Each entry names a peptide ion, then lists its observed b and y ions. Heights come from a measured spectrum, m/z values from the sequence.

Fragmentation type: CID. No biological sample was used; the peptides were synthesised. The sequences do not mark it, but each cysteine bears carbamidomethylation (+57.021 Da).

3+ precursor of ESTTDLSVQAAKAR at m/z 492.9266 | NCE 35
(415.746,1.000) = y8++
(529.801,0.873) = y10++
(472.288,0.833) = y9++
(580.325,0.494) = y11++
(516.325,0.313) = y5
(630.849,0.205) = y12++
(372.230,0.191) = y7++
(258.666,0.062) = y5++
(322.696,0.058) = y6++
(674.365,0.021) = y13++
(217.082,0.019) = b2
(374.251,0.015) = y3
(644.384,0.015) = y6
(616.312,0.012) = b12++
(419.177,0.011) = b4
(175.119,0.011) = y1
(318.130,0.009) = b3
(223.148,0.008) = y4++
(445.288,0.008) = y4
(246.156,0.007) = y2
(534.204,0.006) = b5
(187.629,0.006) = y3++
(743.452,0.004) = y7
(647.288,0.003) = b6
(943.568,0.003) = y9
(830.484,0.001) = y8
(734.320,0.001) = b7
(1058.595,0.001) = y10
(961.447,0.001) = b9
(1032.484,0.001) = b10

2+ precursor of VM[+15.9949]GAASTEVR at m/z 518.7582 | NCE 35
(790.405,1.000) = y8
(662.347,0.338) = y6
(469.224,0.308) = y9++
(591.310,0.226) = y5
(247.111,0.163) = b2
(274.187,0.099) = y2
(375.170,0.094) = b4
(304.133,0.071) = b3
(733.384,0.069) = y7
(504.278,0.065) = y4
(446.207,0.064) = b5
(403.230,0.052) = y3
(763.329,0.038) = b8
(175.119,0.020) = y1
(367.196,0.019) = y7++
(937.441,0.018) = y9
(862.398,0.015) = b9
(533.239,0.005) = b6
(634.286,0.004) = b7
(395.706,0.003) = y8++

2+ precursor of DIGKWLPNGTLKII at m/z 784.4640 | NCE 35
(718.917,1.000) = b13++
(726.951,0.969) = y13++
(855.530,0.809) = y8
(713.398,0.721) = b6
(670.408,0.420) = y12++
(1154.693,0.384) = y10
(968.614,0.301) = y9
(1195.647,0.253) = b11
(600.314,0.176) = b5
(662.375,0.173) = b12++
(641.898,0.127) = y11++
(644.434,0.120) = y6
(758.477,0.116) = y7
(1323.742,0.101) = b12
(414.235,0.078) = b4
(598.327,0.074) = b11++
(1082.563,0.071) = b10
(924.494,0.070) = b8
(486.365,0.066) = y4
(373.281,0.062) = y3
(981.515,0.042) = b9
(1339.810,0.042) = y12
(541.785,0.039) = b10++
(587.413,0.036) = y5
(428.269,0.030) = y8++
(810.451,0.030) = b7
(245.186,0.030) = y2
(229.118,0.020) = b2
(1282.788,0.018) = y11
(286.140,0.016) = b3
(1436.826,0.012) = b13
(379.742,0.011) = y7++
(491.261,0.008) = b9++
(1452.894,0.004) = y13

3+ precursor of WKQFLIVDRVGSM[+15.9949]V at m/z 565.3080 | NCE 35
(788.919,1.000) = b13++
(671.885,0.565) = b11++
(593.840,0.302) = b9++
(779.372,0.270) = y7
(408.742,0.263) = b6++
(409.175,0.263) = y4
(352.154,0.224) = y3
(352.200,0.224) = b5++
(458.276,0.212) = b7++
(439.724,0.206) = y8++
(715.401,0.197) = b12++
(643.374,0.191) = b10++
(515.790,0.182) = b8++
(878.440,0.163) = y8
(816.477,0.153) = b6
(703.393,0.136) = b5
(508.244,0.130) = y5
(496.266,0.079) = y9++
(443.240,0.060) = b3
(265.122,0.060) = y2
(590.309,0.045) = b4
(664.345,0.038) = y6
(754.419,0.036) = y13++
(390.189,0.034) = y7++
(915.545,0.034) = b7
(991.524,0.030) = y9
(690.371,0.030) = y12++
(315.182,0.029) = b2
(626.342,0.009) = y11++
(1030.572,0.006) = b8
(222.124,0.005) = b3++

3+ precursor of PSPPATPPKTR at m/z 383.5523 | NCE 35
(482.782,1.000) = y9++
(526.298,0.251) = y10++
(299.687,0.233) = y5++
(185.092,0.200) = b2
(434.256,0.117) = y8++
(501.314,0.116) = y4
(450.235,0.076) = b5
(598.367,0.069) = y5
(551.282,0.062) = b6
(350.211,0.045) = y6++
(175.119,0.019) = y1
(276.167,0.016) = y2
(867.505,0.013) = y8
(251.161,0.012) = y4++
(404.262,0.011) = y3
(437.245,0.009) = b9++
(699.415,0.006) = y6
(282.145,0.006) = b3
(770.452,0.003) = y7
(648.335,0.001) = b7
(873.483,0.001) = b9
(745.388,0.001) = b8

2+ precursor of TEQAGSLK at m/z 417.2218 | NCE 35
(603.346,1.000) = y6
(231.098,0.392) = b2
(475.287,0.233) = y5
(404.250,0.219) = y4
(359.156,0.091) = b3
(302.177,0.056) = y6++
(687.331,0.044) = b7
(430.193,0.043) = b4
(366.698,0.043) = y7++
(147.113,0.032) = y1
(732.389,0.030) = y7
(260.197,0.026) = y2
(347.229,0.022) = y3
(574.247,0.014) = b6
(487.215,0.013) = b5
(238.147,0.004) = y5++

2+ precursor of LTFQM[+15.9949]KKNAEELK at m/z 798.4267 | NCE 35
(725.374,1.000) = b12++
(703.362,0.610) = y6
(831.457,0.585) = y7
(691.361,0.523) = y11++
(668.832,0.434) = b11++
(959.552,0.395) = y8
(741.885,0.364) = y12++
(1336.657,0.363) = b11
(637.301,0.293) = b5
(765.396,0.267) = b6
(1106.587,0.263) = y9
(1207.614,0.227) = b10
(893.491,0.222) = b7
(589.319,0.186) = y5
(260.197,0.173) = y2
(518.282,0.148) = y4
(389.239,0.138) = y3
(604.311,0.107) = b10++
(1078.571,0.104) = b9
(617.827,0.086) = y10++
(1007.534,0.084) = b8
(490.266,0.082) = b4
(553.797,0.055) = y9++
(1234.646,0.052) = y10
(1449.741,0.049) = b12
(1381.714,0.045) = y11
(504.271,0.026) = b8++
(480.280,0.016) = y8++
(362.207,0.016) = b3
(383.202,0.009) = b6++
(447.249,0.006) = b7++
(1482.762,0.002) = y12

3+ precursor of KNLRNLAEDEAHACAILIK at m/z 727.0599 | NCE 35
(960.491,1.000) = b17++
(903.949,0.691) = b16++
(847.407,0.317) = b15++
(788.470,0.285) = y7
(696.355,0.281) = b12++
(717.433,0.199) = y6
(1054.564,0.166) = b9
(463.268,0.155) = y8++
(925.529,0.155) = y8
(498.787,0.117) = y9++
(620.821,0.097) = y11++
(563.308,0.095) = y10++
(1183.607,0.094) = b10
(1254.644,0.087) = b11
(939.537,0.077) = b8
(627.826,0.076) = b11++
(1026.039,0.074) = y18++
(527.786,0.066) = b9++
(811.889,0.051) = b14++
(373.281,0.045) = y3
(996.566,0.044) = y9
(810.494,0.042) = b7
(739.457,0.039) = b6
(260.197,0.039) = y2
(470.272,0.037) = b8++
(592.307,0.030) = b10++
(557.402,0.030) = y5
(912.475,0.030) = y16++
(834.425,0.024) = y15++
(731.873,0.024) = b13++
(969.017,0.023) = y17++
(1125.609,0.022) = y10
(486.365,0.022) = y4
(685.343,0.021) = y12++
(512.330,0.018) = b4
(626.373,0.017) = b5
(777.403,0.012) = y14++
(1240.635,0.012) = y11
(405.751,0.011) = b7++
(356.229,0.010) = b3
(370.232,0.007) = b6++
(1369.678,0.006) = y12
(243.145,0.005) = b2
(359.220,0.004) = y6++
(1391.703,0.004) = b12
(1462.740,0.004) = b13
(720.861,0.003) = y13++
(1440.715,0.002) = y13
(1693.807,0.001) = b15
(279.205,0.001) = y5++
(1806.892,0.001) = b16
(1667.842,0.001) = y15
(1622.770,0.001) = b14

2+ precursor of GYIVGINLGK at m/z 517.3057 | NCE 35
(601.367,1.000) = y6
(700.435,0.826) = y7
(334.176,0.526) = b3
(433.245,0.481) = b4
(813.519,0.275) = y8
(407.263,0.245) = y8++
(431.261,0.197) = y4
(603.350,0.179) = b6
(221.092,0.173) = b2
(544.345,0.161) = y5
(490.266,0.118) = b5
(830.477,0.069) = b8
(204.134,0.045) = y2
(317.218,0.035) = y3
(887.499,0.025) = b9
(717.393,0.025) = b7
(488.795,0.012) = y9++
(350.721,0.004) = y7++
(147.113,0.001) = y1
(301.187,0.001) = y6++
(272.676,0.001) = y5++

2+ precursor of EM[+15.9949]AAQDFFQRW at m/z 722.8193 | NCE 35
(636.325,1.000) = y4
(898.421,0.934) = y6
(489.257,0.787) = y3
(361.198,0.733) = y2
(1026.479,0.641) = y7
(620.774,0.511) = b10++
(783.394,0.508) = y5
(1168.553,0.278) = y9
(1097.516,0.206) = y8
(1084.440,0.129) = b9
(956.382,0.104) = b8
(809.313,0.094) = b7
(584.780,0.091) = y9++
(662.245,0.079) = b6
(547.218,0.069) = b5
(277.085,0.065) = b2
(419.159,0.060) = b4
(348.122,0.049) = b3
(549.262,0.044) = y8++
(513.743,0.036) = y7++
(658.298,0.034) = y10++
(1240.542,0.033) = b10
(205.097,0.017) = y1
(392.200,0.005) = y5++
(449.714,0.001) = y6++
(1315.589,0.001) = y10

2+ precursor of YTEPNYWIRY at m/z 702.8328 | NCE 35
(1011.505,1.000) = y7
(637.346,0.313) = y4
(338.182,0.214) = y2
(1140.547,0.201) = y8
(506.256,0.199) = y7++
(612.296,0.188) = b9++
(451.266,0.149) = y3
(570.777,0.094) = y8++
(768.320,0.083) = b6
(265.118,0.073) = b2
(800.409,0.068) = y5
(394.161,0.067) = b3
(1067.483,0.052) = b8
(954.399,0.040) = b7
(914.452,0.036) = y6
(621.301,0.022) = y9++
(605.257,0.022) = b5
(1241.595,0.015) = y9
(1223.584,0.008) = b9
(491.214,0.004) = b4

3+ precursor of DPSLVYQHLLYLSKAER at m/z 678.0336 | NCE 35
(810.449,1.000) = y13++
(760.915,0.791) = y12++
(910.507,0.318) = y15++
(866.473,0.291) = y7
(866.991,0.291) = y14++
(512.271,0.161) = b5
(615.354,0.151) = y10++
(590.326,0.107) = y5
(665.346,0.068) = b11++
(703.410,0.057) = y6
(375.199,0.055) = y3
(300.119,0.055) = b3
(979.557,0.050) = y8
(413.203,0.049) = b4
(721.888,0.048) = b12++
(503.294,0.047) = y4
(929.491,0.044) = b16++
(546.824,0.033) = y9++
(470.730,0.032) = b8++
(490.282,0.029) = y8++
(1166.620,0.028) = b10
(433.740,0.027) = y7++
(527.272,0.025) = b9++
(940.452,0.020) = b8
(829.451,0.018) = b14++
(1092.641,0.016) = y9
(803.393,0.016) = b7
(1053.536,0.015) = b9
(213.087,0.015) = b2
(352.208,0.013) = y6++
(765.404,0.013) = b13++
(959.033,0.012) = y16++
(252.150,0.012) = y4++
(1329.684,0.012) = b11
(1442.768,0.005) = b12
(304.162,0.005) = y2
(1229.700,0.002) = y10
(1529.800,0.002) = b13